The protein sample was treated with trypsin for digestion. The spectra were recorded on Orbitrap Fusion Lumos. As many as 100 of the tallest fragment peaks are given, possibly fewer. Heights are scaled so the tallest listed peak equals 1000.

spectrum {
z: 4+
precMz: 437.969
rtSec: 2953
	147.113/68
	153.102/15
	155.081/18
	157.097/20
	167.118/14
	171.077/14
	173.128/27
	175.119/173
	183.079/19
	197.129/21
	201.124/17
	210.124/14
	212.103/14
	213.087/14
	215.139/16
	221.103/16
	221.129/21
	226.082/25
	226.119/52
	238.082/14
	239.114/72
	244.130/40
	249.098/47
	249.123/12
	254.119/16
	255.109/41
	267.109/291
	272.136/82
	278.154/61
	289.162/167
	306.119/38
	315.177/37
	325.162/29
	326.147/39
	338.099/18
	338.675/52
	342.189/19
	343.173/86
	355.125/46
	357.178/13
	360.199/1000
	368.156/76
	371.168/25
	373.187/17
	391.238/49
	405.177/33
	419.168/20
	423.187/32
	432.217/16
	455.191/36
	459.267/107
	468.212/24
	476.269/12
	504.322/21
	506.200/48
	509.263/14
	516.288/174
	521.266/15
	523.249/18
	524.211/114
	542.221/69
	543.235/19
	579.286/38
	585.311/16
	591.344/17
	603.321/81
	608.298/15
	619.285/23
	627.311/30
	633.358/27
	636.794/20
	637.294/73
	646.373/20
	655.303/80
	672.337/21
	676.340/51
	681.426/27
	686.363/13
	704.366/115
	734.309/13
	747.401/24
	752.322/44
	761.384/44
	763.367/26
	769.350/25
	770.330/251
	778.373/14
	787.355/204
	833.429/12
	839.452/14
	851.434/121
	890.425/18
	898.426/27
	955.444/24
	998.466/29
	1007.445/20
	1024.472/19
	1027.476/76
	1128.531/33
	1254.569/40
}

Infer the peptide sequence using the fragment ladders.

The precursor ion at m/z 437.969 carries charge 4+, so its neutral mass is 1747.847 Da.

In the y series, reading runs from the C-terminus and begins at water plus a proton (19.018):
y1 175.119: +156.101 = R
y2 289.162: +114.043 = N
y3 360.199: +71.037 = A
y4 459.267: +99.068 = V
y5 516.288: +57.021 = G
y6 603.321: +87.033 = S
y7 704.366: +101.045 = T
y8 851.434: +147.068 = F
What remains between the final y ion and the whole peptide (MH+)? 897.42 = residues not identified by this step

Start at 1.007 (a proton) and follow the b series from the N-terminus:
b2 267.109: +266.102 = a gap that may be E + H (this step gives no order)
b3 368.156: +101.047 = T
b4 455.191: +87.035 = S
b5 542.221: +87.030 = S
b6 655.303: +113.082 = L/I
b7 770.330: +115.027 = D
b8 898.426: +128.096 = K

From these steps alone: <gap 266.102>TSSLDKFTSGVANR. L = Leu or Ile.

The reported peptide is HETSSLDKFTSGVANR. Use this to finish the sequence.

266.102 Da is HE, whose residues add up to 266.102.
Its calculated mass is 1747.849 Da, and the precursor gives 1747.847.

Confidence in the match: very strong
Ions assigned: 157.097: internal GV, 173.128: internal SL-CO, 175.119: y1, 201.124: internal SL, 221.129: internal FT-CO, 239.114: a2, 244.130: internal DK, 249.098: b2-H2O, 249.123: internal FT, 267.109: b2, 272.136: y2-NH3, 289.162: y2, 342.189: y3-H2O, 343.173: y3-NH3, 360.199: y3, 368.156: b3, 455.191: b4, 459.267: y4, 516.288: y5, 523.249: b9++, 524.211: b5-H2O, 542.221: b5, 585.311: y6-H2O, 603.321: y6, 627.311: a6, 636.794: b12-H2O++, 637.294: b6-H2O, 655.303: b6, 686.363: y7-H2O, 704.366: y7, 752.322: b7-H2O, 770.330: b7, 833.429: y8-H2O, 851.434: y8, 898.426: b8, 1027.476: b9-H2O, 1128.531: b10-H2O